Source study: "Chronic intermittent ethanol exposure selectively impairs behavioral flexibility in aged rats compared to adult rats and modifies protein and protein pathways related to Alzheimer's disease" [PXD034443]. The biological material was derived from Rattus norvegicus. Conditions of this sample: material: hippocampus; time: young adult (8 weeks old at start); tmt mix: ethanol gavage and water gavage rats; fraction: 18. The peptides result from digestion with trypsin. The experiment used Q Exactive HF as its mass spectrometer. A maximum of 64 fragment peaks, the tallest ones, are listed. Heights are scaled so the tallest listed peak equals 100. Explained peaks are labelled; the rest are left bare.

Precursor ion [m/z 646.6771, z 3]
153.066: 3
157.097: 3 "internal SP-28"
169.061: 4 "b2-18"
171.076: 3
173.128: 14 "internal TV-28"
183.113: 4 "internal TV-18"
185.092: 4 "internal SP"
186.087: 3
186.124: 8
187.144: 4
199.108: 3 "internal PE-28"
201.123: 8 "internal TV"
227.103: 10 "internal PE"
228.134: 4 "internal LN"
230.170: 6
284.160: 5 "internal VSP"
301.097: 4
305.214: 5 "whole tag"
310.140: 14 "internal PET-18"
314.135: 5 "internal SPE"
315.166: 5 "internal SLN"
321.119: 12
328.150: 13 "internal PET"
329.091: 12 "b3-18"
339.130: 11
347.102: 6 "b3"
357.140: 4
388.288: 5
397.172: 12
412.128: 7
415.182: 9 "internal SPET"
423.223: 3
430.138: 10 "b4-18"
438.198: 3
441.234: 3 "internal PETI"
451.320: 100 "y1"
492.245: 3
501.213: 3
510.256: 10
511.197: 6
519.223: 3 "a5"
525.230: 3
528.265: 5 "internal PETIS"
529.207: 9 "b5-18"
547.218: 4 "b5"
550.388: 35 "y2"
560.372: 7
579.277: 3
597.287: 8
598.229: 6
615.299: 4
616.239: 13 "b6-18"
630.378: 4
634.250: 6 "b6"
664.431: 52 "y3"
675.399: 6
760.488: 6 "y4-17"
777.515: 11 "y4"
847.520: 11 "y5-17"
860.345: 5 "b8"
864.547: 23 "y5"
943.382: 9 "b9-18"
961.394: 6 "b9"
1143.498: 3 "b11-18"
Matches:
1. EGC[Carbamidomethyl]TVSPETISLNVK[TMTpro] (prob. 99%)
Formula: C76[13C]7H141N19[15N]2O29S
Mass error: -0.3 ppm
Backbone bonds with an ion: 10 of 14
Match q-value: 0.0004
Protein: Dynamin-like GTPase OPA1, mitochondrial (Opa1, Q2TA68)
Protein positions: 373-387
Protein's organism: Rattus norvegicus